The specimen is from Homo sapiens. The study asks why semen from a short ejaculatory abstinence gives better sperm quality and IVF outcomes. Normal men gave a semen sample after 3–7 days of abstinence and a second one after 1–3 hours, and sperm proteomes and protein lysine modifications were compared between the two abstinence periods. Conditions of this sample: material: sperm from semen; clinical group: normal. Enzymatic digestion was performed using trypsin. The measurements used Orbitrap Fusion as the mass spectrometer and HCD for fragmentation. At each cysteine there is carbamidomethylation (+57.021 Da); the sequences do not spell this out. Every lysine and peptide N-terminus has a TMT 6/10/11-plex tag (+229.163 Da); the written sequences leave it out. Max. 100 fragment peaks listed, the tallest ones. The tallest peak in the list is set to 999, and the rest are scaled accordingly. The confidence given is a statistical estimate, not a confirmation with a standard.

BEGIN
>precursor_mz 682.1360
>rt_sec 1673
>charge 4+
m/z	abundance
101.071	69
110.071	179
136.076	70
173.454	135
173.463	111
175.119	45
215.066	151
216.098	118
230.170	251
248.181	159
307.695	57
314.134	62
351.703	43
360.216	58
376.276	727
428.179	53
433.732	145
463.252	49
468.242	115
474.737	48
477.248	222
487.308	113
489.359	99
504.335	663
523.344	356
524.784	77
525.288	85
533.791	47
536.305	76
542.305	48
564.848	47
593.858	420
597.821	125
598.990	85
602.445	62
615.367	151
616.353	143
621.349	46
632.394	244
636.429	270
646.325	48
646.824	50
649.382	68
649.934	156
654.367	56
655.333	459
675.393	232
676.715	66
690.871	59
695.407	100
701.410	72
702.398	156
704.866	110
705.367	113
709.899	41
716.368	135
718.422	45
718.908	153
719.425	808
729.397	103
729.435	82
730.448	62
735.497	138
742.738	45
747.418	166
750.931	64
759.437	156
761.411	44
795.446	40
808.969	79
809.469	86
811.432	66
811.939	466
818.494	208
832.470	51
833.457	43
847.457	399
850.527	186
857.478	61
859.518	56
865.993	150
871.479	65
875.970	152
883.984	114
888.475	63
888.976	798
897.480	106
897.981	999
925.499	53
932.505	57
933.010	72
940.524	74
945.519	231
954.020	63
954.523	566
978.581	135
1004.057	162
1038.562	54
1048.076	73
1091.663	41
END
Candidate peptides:
  ELEDLKYSGEATLVSQQK	99%
Modifications: only the fixed ones
Calculated monoisotopic mass: 2724.5154 Da
Error: -0.2 ppm
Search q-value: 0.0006
Order not shown by the fragments: E1-D4, L5-K6
Peak labels: 101.071 immonium Q, 136.076 immonium Y, 216.098 int(SQ), 230.170 intact tag, 351.703 y4-NH3²⁺, 360.216 y4²⁺, 376.276 y1, 487.308 y2-NH3, 504.335 y2, 593.858 b6²⁺, 615.367 y3-NH3, 632.394 y3, 675.393 b7²⁺, 701.410 y4-H2O, 702.398 y4-NH3, 709.899 b8-H2O²⁺, 716.368 b4, 718.908 b8²⁺, 719.425 y4, 747.418 b9²⁺, 761.411 y12-H2O²⁺, 811.939 b10²⁺, 818.494 y5, 847.457 b11²⁺, 888.976 b12-H2O²⁺, 897.981 b12²⁺, 940.524 y13-NH3²⁺, 945.519 b13-H2O²⁺, 954.523 b13²⁺, 1004.057 b14²⁺, 1038.562 b15-H2O²⁺